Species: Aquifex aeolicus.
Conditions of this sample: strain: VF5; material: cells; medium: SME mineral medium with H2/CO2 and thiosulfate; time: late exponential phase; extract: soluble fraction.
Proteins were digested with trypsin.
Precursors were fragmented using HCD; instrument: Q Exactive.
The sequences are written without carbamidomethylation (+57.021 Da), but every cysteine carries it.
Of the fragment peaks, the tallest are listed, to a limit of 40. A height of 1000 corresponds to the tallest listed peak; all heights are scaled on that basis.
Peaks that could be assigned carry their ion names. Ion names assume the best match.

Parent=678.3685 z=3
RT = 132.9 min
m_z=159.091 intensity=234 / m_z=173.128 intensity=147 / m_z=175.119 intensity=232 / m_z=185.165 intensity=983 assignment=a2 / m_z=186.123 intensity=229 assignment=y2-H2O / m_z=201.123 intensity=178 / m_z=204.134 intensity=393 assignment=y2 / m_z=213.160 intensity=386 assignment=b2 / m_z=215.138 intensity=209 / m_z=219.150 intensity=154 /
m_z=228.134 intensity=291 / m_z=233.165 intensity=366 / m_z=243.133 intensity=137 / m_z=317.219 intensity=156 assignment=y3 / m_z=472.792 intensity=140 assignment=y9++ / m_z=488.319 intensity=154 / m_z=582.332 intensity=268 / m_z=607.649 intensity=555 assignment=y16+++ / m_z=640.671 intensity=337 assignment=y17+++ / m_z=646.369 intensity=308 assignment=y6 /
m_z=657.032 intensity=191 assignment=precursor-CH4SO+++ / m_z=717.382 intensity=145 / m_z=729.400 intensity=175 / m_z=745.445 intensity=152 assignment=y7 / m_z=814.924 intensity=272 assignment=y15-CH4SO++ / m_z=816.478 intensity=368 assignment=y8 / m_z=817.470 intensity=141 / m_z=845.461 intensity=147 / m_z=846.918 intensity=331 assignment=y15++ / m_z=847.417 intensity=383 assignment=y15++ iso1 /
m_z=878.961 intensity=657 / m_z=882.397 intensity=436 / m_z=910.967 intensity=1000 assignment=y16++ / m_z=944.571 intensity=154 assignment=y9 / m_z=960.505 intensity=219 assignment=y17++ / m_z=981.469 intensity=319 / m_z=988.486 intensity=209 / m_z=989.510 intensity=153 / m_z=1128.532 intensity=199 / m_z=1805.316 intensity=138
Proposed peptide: IVKDM[Oxidation]DELEKAVESLLGK (confident, 99%)
Modified residues: oxidation on M5; Chemical formula: C88H153N21O31S; Precursor error: +3.7 ppm; Explained intensity: 56%; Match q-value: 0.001; Source protein: Succinate--CoA ligase [ADP-forming] subunit beta (sucC, O67546); Protein's organism: Aquifex aeolicus; Stretches of unproven order: D4-E9, E13-L15, G17-K18